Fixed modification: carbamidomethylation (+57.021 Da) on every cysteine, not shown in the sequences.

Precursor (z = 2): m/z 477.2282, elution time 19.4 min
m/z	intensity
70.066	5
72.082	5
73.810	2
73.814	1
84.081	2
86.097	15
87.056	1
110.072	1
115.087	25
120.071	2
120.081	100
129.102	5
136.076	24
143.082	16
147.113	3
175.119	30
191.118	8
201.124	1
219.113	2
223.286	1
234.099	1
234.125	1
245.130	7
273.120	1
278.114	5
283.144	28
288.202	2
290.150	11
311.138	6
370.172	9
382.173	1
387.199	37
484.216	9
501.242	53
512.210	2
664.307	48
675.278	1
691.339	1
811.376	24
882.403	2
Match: AAFYNPDR, probability 0.99
Chemical formula: C43H60N12O13
Theoretical neutral mass: 952.4403 Da
Mass error: +1.6 ppm
Fragment matches:
immonium P	70.066
immonium N	87.056
a2	115.087
immonium F	120.081
immonium Y	136.076
b2	143.082
y1	175.119
internal-AF-CO	191.118
internal-AF	219.113
y2-NH3	273.120
internal-YN	278.114
internal-FY-CO	283.144
b3	290.150
internal-FY	311.138
y3-NH3	370.172
internal-AFY	382.173
y3	387.199
y4-NH3	484.216
y4	501.242
b6	664.307
y6	811.376
y7	882.403

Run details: The sample was obtained from Verticillium dahliae JR2. Mycelium grown 72 h in potato dextrose medium; lysate GFP-Trap pull-down, glycine elution, chloroform-methanol precipitation, RapiGest, trypsin digestion, StageTip cleanup; nanoLC on PepMap C18 50 cm column, Q Exactive HF, HCD, label-free quantification. Recorded for this sample: strain: JR2; material: vegetative mycelium; medium: potato dextrose medium; time: 72 h growth; extract: GFP-Trap affinity pull-down eluate. Enzymatic digestion was performed using trypsin. The instrument in this experiment was Q Exactive HF; ions were fragmented by HCD.